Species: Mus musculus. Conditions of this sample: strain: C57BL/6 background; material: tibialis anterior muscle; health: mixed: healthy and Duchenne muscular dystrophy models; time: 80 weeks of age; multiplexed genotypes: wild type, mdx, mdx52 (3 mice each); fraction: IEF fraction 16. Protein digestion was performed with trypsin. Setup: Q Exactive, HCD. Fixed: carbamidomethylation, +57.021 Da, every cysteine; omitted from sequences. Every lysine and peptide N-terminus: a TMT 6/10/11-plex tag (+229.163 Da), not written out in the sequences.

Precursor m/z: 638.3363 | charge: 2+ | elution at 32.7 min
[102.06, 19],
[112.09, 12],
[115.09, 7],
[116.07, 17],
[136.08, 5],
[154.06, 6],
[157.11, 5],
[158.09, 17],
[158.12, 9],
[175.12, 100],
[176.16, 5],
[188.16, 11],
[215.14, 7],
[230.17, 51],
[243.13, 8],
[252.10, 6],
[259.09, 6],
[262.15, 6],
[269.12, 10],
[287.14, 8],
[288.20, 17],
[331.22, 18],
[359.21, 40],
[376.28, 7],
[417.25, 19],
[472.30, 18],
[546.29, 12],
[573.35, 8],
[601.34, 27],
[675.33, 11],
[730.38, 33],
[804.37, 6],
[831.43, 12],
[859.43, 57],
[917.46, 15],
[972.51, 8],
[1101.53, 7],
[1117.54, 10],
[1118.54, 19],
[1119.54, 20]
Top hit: ELEEEIER
Conf.: near certain, 99%
Formula: C51[13C]4H91N12[15N]O21
Explained intensity: 76%
Observed mass: 1274.658 Da
Peak annotations:
[102.06, 19] <E immonium>,
[112.09, 12] <R-NH3 immonium>,
[115.09, 7] <unknown>,
[116.07, 17] <unknown>,
[136.08, 5] <unknown>,
[154.06, 6] <unknown>,
[157.11, 5] <y1-H2O>,
[158.09, 17] <y1-NH3>,
[158.12, 9] <unknown>,
[175.12, 100] <y1>,
[176.16, 5] <unknown>,
[188.16, 11] <unknown>,
[215.14, 7] <int(LE-CO)>,
[230.17, 51] <tag ion>,
[243.13, 8] <int(LE)>,
[252.10, 6] <unknown>,
[259.09, 6] <int(EE)>,
[262.15, 6] <unknown>,
[269.12, 10] <unknown>,
[287.14, 8] <y2-NH3>,
[288.20, 17] <unknown>,
[331.22, 18] <a1>,
[359.21, 40] <b1>,
[376.28, 7] <unknown>,
[417.25, 19] <y3>,
[472.30, 18] <b2>,
[546.29, 12] <y4>,
[573.35, 8] <a3>,
[601.34, 27] <b3>,
[675.33, 11] <y5>,
[730.38, 33] <b4>,
[804.37, 6] <y6>,
[831.43, 12] <a5>,
[859.43, 57] <b5>,
[917.46, 15] <y7>,
[972.51, 8] <b6>,
[1101.53, 7] <unknown>,
[1117.54, 10] <unknown>,
[1118.54, 19] <unknown>,
[1119.54, 20] <unknown>